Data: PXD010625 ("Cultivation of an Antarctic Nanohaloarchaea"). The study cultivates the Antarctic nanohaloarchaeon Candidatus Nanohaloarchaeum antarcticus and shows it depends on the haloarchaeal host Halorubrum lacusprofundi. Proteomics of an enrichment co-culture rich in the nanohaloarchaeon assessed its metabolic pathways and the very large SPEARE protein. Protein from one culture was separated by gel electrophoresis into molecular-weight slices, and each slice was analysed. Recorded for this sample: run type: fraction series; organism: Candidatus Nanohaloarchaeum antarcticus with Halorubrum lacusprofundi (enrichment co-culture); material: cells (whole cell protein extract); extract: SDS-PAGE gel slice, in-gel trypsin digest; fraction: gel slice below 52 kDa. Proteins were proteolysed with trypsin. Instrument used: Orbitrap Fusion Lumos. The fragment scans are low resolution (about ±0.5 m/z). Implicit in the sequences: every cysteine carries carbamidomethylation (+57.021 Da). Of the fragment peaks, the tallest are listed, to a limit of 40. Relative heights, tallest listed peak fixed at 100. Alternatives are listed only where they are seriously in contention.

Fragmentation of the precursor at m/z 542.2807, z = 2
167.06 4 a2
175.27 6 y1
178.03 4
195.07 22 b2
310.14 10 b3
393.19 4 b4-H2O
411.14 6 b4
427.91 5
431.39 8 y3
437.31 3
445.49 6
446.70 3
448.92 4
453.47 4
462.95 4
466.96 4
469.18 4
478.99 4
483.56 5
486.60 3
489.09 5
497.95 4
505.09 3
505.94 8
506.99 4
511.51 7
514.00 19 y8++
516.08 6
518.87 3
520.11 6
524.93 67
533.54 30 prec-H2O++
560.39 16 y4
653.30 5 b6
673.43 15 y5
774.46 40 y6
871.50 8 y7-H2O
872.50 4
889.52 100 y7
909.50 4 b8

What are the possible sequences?
GHDTLEQKR (0.99)

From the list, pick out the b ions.
b2, b3, b4, b6 and b8.